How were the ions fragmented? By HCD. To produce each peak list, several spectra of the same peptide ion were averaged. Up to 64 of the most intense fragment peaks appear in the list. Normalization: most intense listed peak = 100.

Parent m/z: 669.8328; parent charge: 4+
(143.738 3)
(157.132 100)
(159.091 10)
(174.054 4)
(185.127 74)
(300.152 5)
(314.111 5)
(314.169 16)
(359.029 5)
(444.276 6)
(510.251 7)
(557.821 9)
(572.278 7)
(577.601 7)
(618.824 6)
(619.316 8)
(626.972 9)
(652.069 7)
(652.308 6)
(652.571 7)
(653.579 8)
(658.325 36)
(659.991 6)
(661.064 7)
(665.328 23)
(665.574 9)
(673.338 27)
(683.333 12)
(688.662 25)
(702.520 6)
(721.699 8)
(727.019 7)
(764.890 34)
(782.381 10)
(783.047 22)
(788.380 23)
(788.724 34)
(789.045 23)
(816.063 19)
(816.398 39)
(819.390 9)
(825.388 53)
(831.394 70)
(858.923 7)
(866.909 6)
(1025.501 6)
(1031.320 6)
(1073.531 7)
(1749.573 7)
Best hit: ALEW[Oxidation]LADIW[Oxidation]WDDK[Oxidation]KHYNPSLK
How sure: 0.15
Next best: ALEW[Oxidation]LADIWW[Oxidation]DDK[Oxidation]KHYNPSLK, 0.15; ALEWLADIW[Oxidation]W[Oxidation]DDK[Oxidation]KHYNPSLK, 0.10; ALEW[Oxidation]LADIWWDDK[Oxidation]KH[Oxidation]YNPSLK, 0.05
Positional isomers that this scan does not fully resolve.
Peak annotations for the leading candidate:
444.276 → y4
683.333 → y16(3+)
788.380 → y18(3+)
831.394 → y19(3+)
652.069 → y20(4+)
185.127 → b2
314.169 → b3
157.132 → a2
665.328 → p-H2O(4+)
665.574 → p-NH3(4+)
300.152 → int LAD
159.091 → imm W
788.724 → y18(3+) isotope
789.045 → y18(3+) 2nd isotope